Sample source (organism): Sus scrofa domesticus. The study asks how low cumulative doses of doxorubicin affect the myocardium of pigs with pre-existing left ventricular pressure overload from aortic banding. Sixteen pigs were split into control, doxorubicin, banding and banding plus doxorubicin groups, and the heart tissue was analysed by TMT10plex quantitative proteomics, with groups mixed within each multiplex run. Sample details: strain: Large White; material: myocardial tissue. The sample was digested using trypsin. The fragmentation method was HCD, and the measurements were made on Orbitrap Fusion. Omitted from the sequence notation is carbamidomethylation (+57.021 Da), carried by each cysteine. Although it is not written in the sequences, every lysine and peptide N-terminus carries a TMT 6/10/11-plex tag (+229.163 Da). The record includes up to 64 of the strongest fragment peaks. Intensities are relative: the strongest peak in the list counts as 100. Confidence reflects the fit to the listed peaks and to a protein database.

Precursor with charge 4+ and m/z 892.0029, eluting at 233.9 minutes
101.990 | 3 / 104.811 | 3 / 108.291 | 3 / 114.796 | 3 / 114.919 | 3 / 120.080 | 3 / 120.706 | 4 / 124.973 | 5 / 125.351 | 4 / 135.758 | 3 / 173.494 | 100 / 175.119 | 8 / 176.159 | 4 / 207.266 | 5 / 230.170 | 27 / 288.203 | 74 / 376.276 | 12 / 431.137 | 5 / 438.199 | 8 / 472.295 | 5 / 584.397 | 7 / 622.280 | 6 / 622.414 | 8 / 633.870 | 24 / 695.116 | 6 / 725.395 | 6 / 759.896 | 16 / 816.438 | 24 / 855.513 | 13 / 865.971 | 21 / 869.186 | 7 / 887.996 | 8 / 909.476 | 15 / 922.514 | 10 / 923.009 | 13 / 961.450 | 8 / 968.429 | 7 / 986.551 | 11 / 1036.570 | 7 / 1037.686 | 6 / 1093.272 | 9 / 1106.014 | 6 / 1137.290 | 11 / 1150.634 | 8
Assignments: y1 (175.12); y2 (288.20); y6 (725.40); y8 (909.48); y9^2 (633.87); b2 (472.30); b6 (961.45); b9^2 (759.90); b10^2 (816.44); b11^2 (865.97); b12^2 (922.51); b13^2 (986.55); b23^3 (1093.27); int PPQD (438.20); int PSPPQD (622.28); whole tag (230.17); b12^2 13C (923.01)
Putative peptide: IENMEDKAELVLQVIDKPSPPQDIR
Confidence: confident, 99%
Competing matches: none close
Chemical formula: C149[13C]12H269N36[15N]3O48S; Calculated monoisotopic mass: 3563.9842 Da; Bond coverage: 12 of 24; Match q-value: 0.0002; Neutral mass: 3563.982 Da; Order taken from the database: I1-E2, N3-D6, K7-E9, V14-D16, P18-S19, P20-D23